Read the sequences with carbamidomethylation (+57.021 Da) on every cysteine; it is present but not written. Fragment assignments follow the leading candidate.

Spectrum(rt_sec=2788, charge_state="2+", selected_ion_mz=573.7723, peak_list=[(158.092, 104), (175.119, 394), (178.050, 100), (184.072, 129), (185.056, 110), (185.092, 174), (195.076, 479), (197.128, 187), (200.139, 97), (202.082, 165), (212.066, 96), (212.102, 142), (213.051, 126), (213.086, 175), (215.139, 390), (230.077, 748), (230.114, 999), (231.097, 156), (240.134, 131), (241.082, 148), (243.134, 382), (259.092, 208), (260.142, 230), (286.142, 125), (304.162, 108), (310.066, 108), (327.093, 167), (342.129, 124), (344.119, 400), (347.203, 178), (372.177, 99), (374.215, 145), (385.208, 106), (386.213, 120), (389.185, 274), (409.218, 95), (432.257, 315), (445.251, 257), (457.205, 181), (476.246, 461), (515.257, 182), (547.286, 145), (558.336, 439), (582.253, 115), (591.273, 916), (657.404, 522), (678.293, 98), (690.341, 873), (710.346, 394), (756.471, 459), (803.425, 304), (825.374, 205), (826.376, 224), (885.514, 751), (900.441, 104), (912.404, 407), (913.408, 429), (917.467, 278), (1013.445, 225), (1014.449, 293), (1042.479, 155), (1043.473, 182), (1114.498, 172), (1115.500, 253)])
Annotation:
- y1+, 175.119
- y3+, 347.203
- y4+, 476.246
- y5+, 591.273
- y6+, 690.341
- y7+, 803.425
- y8+, 917.467
- b2+, 230.077
- b3+, 344.119
- b4+, 457.205
- y1-NH3+, 158.092
- y8-NH3+, 900.441
- b2-H2O+, 212.066
- b2-NH3+, 213.051
- b3-NH3+, 327.093
- a2+, 202.082
Sequence: NDNLVDETAR
Confidence in the match: near certain, 99%
Precursor error: -1.1 ppm | Share of listed intensity explained: 32% | From protein: 3,4-dihydroxy-2-butanone 4-phosphate synthase (ribB, Q5LSK6) | Location: 216-225 | Species: Ruegeria pomeroyi
Looks chimeric with: TQIEETTSDYDREK, charge 3, m/z 572.26; its peaks: b2+ 230.114, y3+ 432.257, y4+ 547.286, y5+ 710.346, y6+ 825.374, y7+ 912.404, y9+ 1114.498

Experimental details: The study's record names Alteromonas macleodii and Ruegeria pomeroyi DSS-3. The enzyme used for digestion was trypsin. MS instrument: Orbitrap Fusion.